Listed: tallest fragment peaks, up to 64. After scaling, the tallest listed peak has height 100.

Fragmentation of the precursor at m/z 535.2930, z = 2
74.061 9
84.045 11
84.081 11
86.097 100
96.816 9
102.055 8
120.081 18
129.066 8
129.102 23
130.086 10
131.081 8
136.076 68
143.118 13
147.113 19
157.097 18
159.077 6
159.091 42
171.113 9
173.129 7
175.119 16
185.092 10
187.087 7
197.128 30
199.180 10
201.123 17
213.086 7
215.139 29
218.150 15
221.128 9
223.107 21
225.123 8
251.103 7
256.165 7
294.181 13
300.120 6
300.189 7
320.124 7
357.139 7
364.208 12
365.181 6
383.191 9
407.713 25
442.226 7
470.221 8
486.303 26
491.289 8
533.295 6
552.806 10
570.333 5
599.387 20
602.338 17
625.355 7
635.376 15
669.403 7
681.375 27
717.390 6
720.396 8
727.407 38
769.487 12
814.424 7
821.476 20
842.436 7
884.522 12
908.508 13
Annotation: 175.12 (y1 +R); 727.41 (y6); 364.21 (y6²⁺); 157.10 (b2 +VG); 129.10 (a2); 84.05 (immonium Q-NH3); 86.10 (immonium L/I); 159.09 (immonium W)
Leading candidate: VGWPDQIVR - 0.85
Mods: none
Precursor error: -0.2 ppm
Matched intensity: 27%
Bond coverage: 3 of 8
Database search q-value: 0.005

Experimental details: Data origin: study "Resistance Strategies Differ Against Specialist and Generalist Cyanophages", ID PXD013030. Recorded for this sample: organism: Synechococcus; treatment: cyanophage infection. Proteolysis was carried out with trypsin. Spectra were recorded on Q Exactive using HCD fragmentation.